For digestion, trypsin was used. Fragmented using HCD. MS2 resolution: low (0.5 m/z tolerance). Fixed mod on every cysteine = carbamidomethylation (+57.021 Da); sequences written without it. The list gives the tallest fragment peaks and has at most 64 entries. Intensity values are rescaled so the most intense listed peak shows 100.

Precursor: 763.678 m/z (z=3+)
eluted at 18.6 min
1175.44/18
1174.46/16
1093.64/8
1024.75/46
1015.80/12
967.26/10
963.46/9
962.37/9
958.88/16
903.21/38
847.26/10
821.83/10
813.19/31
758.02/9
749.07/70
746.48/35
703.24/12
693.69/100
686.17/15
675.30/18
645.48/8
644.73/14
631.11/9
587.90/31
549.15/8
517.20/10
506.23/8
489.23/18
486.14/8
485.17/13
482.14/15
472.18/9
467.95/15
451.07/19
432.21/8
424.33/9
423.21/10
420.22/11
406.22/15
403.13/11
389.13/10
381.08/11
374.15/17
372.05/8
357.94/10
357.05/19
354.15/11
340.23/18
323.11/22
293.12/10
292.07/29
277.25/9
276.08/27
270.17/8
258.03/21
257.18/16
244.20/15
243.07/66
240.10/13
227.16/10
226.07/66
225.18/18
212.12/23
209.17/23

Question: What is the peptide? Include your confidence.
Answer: NQNQYQQPNPDDRSDNVEK (99%)

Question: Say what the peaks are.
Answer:
- 226.07: b2-NH3
- 243.07: b2
- 276.08: y2
- 357.05: b3
- 472.18: y4-NH3
- 485.17: b4
- 489.23: y4
- 549.15: b9-H2O^2+
- 587.90: y10^2+
- 644.73: y11^2+
- 693.69: y12^2+
- 821.83: y14^2+
- 847.26: y7
- 903.21: y15^2+
- 962.37: y8
- 1174.46: y10

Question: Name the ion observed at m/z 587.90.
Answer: The peak at m/z 587.90 comes from y10^2+, that is, the last 10 residues (PDDRSDNVEK), charge 2+.